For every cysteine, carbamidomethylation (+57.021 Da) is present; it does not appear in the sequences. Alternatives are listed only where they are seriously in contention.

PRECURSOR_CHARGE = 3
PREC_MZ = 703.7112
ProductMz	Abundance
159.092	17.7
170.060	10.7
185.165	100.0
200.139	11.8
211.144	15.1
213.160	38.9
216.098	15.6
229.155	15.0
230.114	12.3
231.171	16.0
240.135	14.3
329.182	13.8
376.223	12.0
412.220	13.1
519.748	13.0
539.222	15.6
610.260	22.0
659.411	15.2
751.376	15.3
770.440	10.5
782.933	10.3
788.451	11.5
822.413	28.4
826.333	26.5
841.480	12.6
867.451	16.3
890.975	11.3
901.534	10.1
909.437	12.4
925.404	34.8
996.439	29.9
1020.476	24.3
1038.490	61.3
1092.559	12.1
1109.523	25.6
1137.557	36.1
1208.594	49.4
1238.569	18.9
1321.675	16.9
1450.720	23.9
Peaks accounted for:
ion	m/z
a2	185.165
b10	1038.490
b12	1208.594
b2	213.160
b11	1137.557
b8	822.413
b10-H2O	1020.476
b14	1450.720
b13	1321.675
y2	231.171
b7	751.376
y6	659.411
internal EKA	329.182
b10^2+	519.748
b9	909.437
internal TQ	230.114
internal KA	200.139
y7	788.451
y7-H2O	770.440
y8	901.534
Best hit: VLSDAQHASEVALEKATQVL
Chance of being right: 0.99
Modified residues: none
Monoisotopic mass: 2108.1113 Da
Precursor error: +0.2 ppm
Bond coverage: 10 of 19
From protein: Peptidase_M16 domain-containing protein (ucr-2.1, G5EDD1)
Organism: Caenorhabditis elegans
Observed mass: 2108.112 Da
Cleavage: one end was not made by the enzyme

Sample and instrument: Sampled organism(s): Caenorhabditis elegans. Proteolysis: chymotrypsin.